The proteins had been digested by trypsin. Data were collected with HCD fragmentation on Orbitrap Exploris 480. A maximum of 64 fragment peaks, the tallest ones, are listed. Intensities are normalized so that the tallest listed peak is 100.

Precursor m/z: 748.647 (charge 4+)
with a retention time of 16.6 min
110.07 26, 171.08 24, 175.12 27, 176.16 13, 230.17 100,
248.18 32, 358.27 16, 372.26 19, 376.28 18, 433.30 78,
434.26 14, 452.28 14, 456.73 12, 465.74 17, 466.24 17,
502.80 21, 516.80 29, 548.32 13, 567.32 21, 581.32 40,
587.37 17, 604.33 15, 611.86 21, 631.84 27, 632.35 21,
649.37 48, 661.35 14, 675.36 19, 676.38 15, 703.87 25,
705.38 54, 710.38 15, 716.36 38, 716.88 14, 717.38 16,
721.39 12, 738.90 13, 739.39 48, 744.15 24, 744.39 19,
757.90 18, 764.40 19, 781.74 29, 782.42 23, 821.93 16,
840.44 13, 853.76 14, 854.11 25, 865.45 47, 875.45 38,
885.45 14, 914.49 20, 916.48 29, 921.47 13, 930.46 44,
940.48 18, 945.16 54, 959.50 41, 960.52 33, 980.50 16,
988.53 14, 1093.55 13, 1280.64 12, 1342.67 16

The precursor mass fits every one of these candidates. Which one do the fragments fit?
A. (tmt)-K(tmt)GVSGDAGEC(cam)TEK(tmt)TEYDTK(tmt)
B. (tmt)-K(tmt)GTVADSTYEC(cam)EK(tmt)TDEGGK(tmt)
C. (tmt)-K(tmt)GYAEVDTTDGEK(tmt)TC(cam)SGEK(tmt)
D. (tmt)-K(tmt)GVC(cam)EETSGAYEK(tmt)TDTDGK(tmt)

D, sequence (tmt)-K(tmt)GVC(cam)EETSGAYEK(tmt)TDTDGK(tmt). The matched b and y ions number 3 for A, 3 for B, 3 for C and 22 for D.

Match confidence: 99%
Matched peaks:
y1: 376.28
y2: 433.30
y3: 548.32
y4: 649.37
y5: 764.40
y6: 865.45
y7++: 611.86
y8++: 676.38
y9++: 757.90
y11++: 821.93
y14++: 980.50
b3++: 372.26
b4++: 452.28
b5++: 516.80
b6++: 581.32
b7++: 631.84
b8++: 675.36
b9++: 703.87
b10++: 739.39
b12++: 885.45
b15+++: 781.74
b17+++: 853.76
y1-H2O: 358.27
y4-NH3: 632.35
p-H2O++++: 744.15
p-NH3++++: 744.39
whole tag: 230.17